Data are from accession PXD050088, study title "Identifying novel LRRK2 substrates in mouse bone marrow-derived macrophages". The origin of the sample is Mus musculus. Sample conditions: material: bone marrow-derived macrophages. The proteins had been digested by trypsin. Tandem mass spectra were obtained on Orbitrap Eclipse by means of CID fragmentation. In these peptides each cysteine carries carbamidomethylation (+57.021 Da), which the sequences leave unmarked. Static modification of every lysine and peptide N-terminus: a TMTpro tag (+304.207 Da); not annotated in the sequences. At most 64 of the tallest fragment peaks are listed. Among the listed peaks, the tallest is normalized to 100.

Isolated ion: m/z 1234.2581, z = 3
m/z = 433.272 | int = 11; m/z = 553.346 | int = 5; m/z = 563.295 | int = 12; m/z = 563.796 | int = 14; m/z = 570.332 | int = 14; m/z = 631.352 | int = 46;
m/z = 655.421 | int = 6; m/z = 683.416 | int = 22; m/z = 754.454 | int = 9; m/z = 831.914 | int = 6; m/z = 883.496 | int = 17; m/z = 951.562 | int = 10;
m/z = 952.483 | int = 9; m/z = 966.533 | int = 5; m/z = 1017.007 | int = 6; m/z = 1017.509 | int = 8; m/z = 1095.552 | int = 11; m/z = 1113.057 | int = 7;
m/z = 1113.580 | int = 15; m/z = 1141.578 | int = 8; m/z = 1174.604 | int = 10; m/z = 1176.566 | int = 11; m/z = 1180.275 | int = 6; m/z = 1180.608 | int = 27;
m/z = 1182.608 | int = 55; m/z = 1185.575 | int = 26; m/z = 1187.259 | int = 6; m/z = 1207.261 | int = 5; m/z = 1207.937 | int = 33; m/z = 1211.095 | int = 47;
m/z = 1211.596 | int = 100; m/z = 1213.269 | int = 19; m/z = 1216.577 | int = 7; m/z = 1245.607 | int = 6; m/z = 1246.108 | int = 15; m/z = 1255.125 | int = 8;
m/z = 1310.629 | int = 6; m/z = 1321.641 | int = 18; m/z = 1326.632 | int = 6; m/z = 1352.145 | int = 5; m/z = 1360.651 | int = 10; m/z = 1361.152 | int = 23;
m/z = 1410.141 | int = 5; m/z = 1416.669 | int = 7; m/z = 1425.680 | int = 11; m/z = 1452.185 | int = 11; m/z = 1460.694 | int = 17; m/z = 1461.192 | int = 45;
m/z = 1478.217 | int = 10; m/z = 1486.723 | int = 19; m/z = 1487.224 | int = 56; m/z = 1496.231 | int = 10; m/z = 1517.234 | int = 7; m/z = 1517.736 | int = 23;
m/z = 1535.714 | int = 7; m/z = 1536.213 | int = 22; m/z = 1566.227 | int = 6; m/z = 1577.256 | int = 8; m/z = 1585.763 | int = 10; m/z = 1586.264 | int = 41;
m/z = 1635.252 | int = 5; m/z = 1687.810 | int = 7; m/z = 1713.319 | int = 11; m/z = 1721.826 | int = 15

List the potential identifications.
{"QHIAETES[Phospho]PYQELQGQRPEVYSDLNTQR": "near certain"}

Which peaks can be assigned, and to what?
433.272 (b1), 570.332 (b2), 631.352 (y5), 655.421 (a3), 683.416 (b3), 754.454 (b4), 831.914 (y14++), 883.496 (b5), 952.483 (y16++), 966.533 (b6-H2O), 1017.007 (y17++), 1017.509 (y17++ 13C), 1095.552 (y9), 1113.580 (b7), 1141.578 (b17-H3PO4++), 1182.608 (b8-H3PO4), 1211.095 (y20++), 1211.596 (y20++ 13C), 1245.607 (y21-H3PO4++), 1246.108 (y21-H3PO4++ 13C), 1321.641 (y11), 1360.651 (y23-H3PO4++), 1361.152 (y23-H3PO4++ 13C), 1425.680 (b21-H2O++), 1486.723 (b23-H3PO4++), 1487.224 (b23-H3PO4++ 13C), 1517.234 (y26-H3PO4++), 1517.736 (y26-H3PO4++ 13C), 1535.714 (b23++), 1536.213 (b23++ 13C), 1566.227 (y26++), 1585.763 (y27-H3PO4++)

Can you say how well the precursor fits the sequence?
Error in ppm: +0.9 (calculated m/z 1234.2570).

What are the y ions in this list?
y5, y9, y11, y14, y16, y17, y20 and y26.